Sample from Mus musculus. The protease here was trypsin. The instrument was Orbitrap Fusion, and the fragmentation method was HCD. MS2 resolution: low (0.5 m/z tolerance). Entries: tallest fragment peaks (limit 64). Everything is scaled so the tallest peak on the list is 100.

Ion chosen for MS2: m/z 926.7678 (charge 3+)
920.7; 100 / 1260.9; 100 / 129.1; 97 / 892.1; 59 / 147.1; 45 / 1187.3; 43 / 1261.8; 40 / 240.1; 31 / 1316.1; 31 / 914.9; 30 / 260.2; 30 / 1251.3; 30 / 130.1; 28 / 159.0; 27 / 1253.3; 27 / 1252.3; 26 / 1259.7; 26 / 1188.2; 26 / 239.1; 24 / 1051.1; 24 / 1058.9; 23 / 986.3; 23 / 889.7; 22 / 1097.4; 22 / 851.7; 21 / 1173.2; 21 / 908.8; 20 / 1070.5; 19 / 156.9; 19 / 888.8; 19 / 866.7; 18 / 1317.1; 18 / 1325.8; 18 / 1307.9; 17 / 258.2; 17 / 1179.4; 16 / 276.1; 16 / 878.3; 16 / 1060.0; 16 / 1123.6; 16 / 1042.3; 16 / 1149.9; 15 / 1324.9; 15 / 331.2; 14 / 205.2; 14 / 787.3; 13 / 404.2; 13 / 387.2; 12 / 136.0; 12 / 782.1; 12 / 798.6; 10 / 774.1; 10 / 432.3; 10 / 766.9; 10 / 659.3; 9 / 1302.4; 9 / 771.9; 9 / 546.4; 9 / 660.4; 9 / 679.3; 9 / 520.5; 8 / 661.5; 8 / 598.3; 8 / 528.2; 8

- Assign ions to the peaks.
  147.1,y1
260.2,y2
331.2,y3
432.3,y4
546.4,y5
659.3,y6
798.6,y14(2+)
1325.8,y23(2+)
404.2,b3
239.1,b2-H2O
240.1,b2-NH3
387.2,b3-NH3
1251.3,b22-H2O(2+)
129.1,y1-H2O or b2(2+)
920.7,precursor-H2O(3+)
136.0,immonium Y
159.0,immonium W

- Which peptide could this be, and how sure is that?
  KQFGAECKYQFQAWGECDLNTALK
Confidence: confident
Also possible: -

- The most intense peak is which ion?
  The peak at m/z 920.7 is assigned to precursor-H2O(3+), which represents the whole peptide after loss of water.

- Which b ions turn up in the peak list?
  b3.

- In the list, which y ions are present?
  y1, y2, y3, y4, y5, y6, y14 and y23.

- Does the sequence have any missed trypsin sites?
  The count is 2, after K1 and K8.